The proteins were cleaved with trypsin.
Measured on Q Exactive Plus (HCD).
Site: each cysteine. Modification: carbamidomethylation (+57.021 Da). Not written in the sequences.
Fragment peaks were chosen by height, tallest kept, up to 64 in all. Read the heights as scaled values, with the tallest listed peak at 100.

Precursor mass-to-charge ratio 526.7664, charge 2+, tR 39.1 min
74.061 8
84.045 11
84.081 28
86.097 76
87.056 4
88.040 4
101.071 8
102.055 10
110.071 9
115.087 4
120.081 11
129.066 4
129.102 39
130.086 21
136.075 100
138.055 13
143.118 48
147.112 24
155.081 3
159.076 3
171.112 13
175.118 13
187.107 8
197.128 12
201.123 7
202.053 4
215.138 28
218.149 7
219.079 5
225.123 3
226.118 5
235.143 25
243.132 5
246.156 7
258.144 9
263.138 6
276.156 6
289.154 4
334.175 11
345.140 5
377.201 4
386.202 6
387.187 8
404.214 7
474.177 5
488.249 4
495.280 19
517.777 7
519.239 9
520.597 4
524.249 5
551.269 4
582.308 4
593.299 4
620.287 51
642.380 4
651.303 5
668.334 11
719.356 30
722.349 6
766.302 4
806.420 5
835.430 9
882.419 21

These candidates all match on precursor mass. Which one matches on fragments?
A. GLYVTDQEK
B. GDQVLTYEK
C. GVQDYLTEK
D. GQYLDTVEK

A fits best. Matching b and y ions: 9 for A, 2 for B, 3 for C and 2 for D.

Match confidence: almost certain, 99%
Explained peaks: 147.11 [y1+] | 276.16 [y2+] | 404.21 [y3+] | 519.24 [y4+] | 620.29 [y5+] | 719.36 [y6+] | 882.42 [y7+] | 171.11 [b2+] | 334.18 [b3+] | 129.10 [y1-H2O+] | 130.09 [y1-NH3+] | 258.14 [y2-H2O+] | 386.20 [y3-H2O+] | 387.19 [y3-NH3+] | 143.12 [a2+] | 201.12 [internal VT] | 235.14 [internal YV-CO] | 263.14 [internal YV] | 345.14 [internal TDQ] | 74.06 [imm T] | 84.05 [imm E-H2O] | 84.08 [imm K-NH3] | 86.10 [imm L/I] | 88.04 [imm D] | 101.07 [imm Q] | 102.06 [imm E] | 136.08 [imm Y]